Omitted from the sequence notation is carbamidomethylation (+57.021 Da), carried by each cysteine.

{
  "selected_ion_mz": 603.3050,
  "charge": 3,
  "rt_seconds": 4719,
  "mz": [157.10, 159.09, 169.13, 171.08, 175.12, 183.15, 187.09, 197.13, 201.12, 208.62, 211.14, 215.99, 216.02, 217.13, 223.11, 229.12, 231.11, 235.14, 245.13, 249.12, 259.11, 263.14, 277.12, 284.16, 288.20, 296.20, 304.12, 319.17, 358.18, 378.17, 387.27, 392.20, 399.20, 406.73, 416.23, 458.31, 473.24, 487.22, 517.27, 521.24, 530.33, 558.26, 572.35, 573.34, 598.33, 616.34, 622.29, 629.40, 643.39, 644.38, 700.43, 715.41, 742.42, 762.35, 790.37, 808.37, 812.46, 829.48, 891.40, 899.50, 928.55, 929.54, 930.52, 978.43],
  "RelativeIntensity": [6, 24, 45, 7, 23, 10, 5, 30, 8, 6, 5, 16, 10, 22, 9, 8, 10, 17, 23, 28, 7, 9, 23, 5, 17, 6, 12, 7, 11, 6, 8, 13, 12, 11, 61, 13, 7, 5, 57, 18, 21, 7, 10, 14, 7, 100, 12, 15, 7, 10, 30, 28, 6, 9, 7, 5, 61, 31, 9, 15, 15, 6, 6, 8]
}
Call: PFFETWTSPVVTPGSR, probability 99%
Modifications: none; Precursor error: -0.5 ppm; Matched intensity: 64%; Cleavages seen: 13 of 15; Protein match: Immunoglobulin superfamily member 1 (IGSF1, A0AAA9SNC4); Residues whose order the peaks leave open: P1-F2, G14-S15
Fragment matches:
* 175.12 = y1
* 319.17 = y3
* 416.23 = y4
* 208.62 = y4++
* 517.27 = y5
* 616.34 = y6
* 715.41 = y7
* 812.46 = y8
* 406.73 = y8++
* 899.50 = y9
* 245.13 = b2
* 392.20 = b3
* 521.24 = b4
* 622.29 = b5
* 808.37 = b6
* 399.20 = y4-NH3
* 598.33 = y6-H2O
* 891.40 = b7-H2O
* 978.43 = b8-H2O
* 217.13 = a2
* 169.13 = int(PV-CO)
* 197.13 = int(PV)
* 201.12 = int(VT)
* 249.12 = int(FE-CO)
* 259.11 = int(FE-H2O)
* 277.12 = int(FE)
* 284.16 = int(SPV)
* 296.20 = int(PVV)
* 378.17 = int(FET)
* 159.09 = W immonium

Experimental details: The sample material stems from Bos taurus. Frozen pituitary tissue was bead-homogenised and the protein extracted, then digested with the PreOmics iST kit. Label-free LC-MS/MS used an M-Class UPLC coupled to a Q Exactive HF-X in random order. Proteins were quantified with MaxQuant. Conditions of this sample: material: anterior pituitary; time: 21 weeks of age. Digest: trypsin. The method of fragmentation was HCD.